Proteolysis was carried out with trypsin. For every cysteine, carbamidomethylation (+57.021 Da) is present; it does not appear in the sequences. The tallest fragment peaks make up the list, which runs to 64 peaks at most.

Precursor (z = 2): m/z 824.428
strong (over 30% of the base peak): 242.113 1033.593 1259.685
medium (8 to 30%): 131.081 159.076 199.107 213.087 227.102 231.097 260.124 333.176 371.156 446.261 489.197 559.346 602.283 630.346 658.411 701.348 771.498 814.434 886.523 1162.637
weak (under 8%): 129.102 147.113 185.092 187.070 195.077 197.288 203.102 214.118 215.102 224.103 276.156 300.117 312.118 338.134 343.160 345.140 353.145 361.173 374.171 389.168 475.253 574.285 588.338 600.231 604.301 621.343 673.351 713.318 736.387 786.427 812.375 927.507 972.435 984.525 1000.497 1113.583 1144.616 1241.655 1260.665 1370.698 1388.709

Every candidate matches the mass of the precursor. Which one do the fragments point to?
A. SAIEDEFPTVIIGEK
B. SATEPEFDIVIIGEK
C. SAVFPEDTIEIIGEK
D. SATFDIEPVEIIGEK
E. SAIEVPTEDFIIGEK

Candidate B: SATEPEFDIVIIGEK. Compare the matched b and y ions: 7 for A, 15 for B, 6 for C, 10 for D and 6 for E.

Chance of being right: 99%
Peak assignments: 129.102: y1-H2O, 131.081: a2, 147.113: y1, 159.076: b2, 187.070: int(GE), 199.107: int(EP-CO), 203.102: int(TE-CO), 213.087: int(TE-H2O), 227.102: int(EP), 231.097: int(TE), 242.113: b3-H2O, 260.124: b3, 276.156: y2, 333.176: y3, 361.173: a4, 371.156: b4-H2O, 374.171: int(PEF), 389.168: b4, 446.261: y4, 475.253: int(FDIV), 489.197: int(PEFD), 559.346: y5, 602.283: int(PEFDI), 621.343: y11-H2O^2, 630.346: y11^2, 658.411: y6, 701.348: int(PEFDIV), 736.387: y13-H2O^2, 771.498: y7, 886.523: y8, 972.435: b9-H2O, 1033.593: y9, 1144.616: y10-H2O, 1162.637: y10, 1259.685: y11